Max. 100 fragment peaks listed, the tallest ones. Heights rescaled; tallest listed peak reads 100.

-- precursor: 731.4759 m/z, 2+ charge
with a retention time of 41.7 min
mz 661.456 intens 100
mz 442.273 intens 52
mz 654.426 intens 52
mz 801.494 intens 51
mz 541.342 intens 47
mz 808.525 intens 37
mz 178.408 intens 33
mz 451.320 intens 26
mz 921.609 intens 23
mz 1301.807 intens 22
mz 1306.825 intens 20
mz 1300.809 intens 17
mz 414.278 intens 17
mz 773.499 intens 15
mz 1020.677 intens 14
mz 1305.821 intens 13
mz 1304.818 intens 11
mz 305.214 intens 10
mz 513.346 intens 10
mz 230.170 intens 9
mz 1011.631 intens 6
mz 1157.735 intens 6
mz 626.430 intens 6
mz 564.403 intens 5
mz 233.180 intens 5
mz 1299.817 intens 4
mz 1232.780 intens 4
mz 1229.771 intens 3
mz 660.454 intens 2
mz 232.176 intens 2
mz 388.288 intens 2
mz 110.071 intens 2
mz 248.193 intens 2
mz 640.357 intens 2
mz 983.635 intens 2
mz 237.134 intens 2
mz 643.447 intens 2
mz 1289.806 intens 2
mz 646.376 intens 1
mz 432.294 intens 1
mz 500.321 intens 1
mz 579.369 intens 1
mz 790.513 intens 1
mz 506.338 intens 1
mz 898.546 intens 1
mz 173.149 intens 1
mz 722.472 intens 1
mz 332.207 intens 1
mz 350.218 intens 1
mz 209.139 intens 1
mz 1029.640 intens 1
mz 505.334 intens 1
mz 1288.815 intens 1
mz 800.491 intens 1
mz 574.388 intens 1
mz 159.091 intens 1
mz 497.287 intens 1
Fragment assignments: 451.320 [y1] | 564.403 [y2] | 661.456 [y3] | 808.525 [y4] | 921.609 [y5] | 1020.677 [y6] | 442.273 [b1] | 541.342 [b2] | 654.426 [b3] | 801.494 [b4] | 898.546 [b5] | 1011.631 [b6] | 643.447 [y3-H2O] | 790.513 [y4-H2O] | 414.278 [a1] | 513.346 [a2] | 626.430 [a3] | 773.499 [a4] | 983.635 [a6] | 722.472 [precursor-H2O++] | 110.071 [imm(H)] | 305.214 [cleaved tag]
Candidate: (tmtpro)-HVLFPLK(tmtpro)
ID confidence: 99%
Modifications: a TMTpro tag on the N-terminus and a TMTpro tag on K7
Molecular formula: C59[13C]14H118N12[15N]4O14
Precursor mass error: +0.5 ppm
Matched intensity: 73%
Backbone bonds with an ion: 6 of 6
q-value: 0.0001
Species: Homo sapiens
Measured neutral mass: 1460.937 Da
Order taken from the database: none

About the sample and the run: The biological material was derived from Homo sapiens. The study tests whether degrading MDM2 (KTX-049, KT-253) activates p53 more potently than inhibiting it (DS-3032) in Merkel cell carcinoma. In this dataset, virus-positive MCC cell lines MKL-1 and WaGa were treated in triplicate with DMSO, KTX-049 or DS-3032 for 1 or 24 h. Their proteomes were profiled by TMT multiplexing, with each run being one fraction of a cell-line plex. The peptides come from proteins digested with trypsin. Peptides were fragmented with HCD and the spectra were recorded on Orbitrap Fusion Lumos.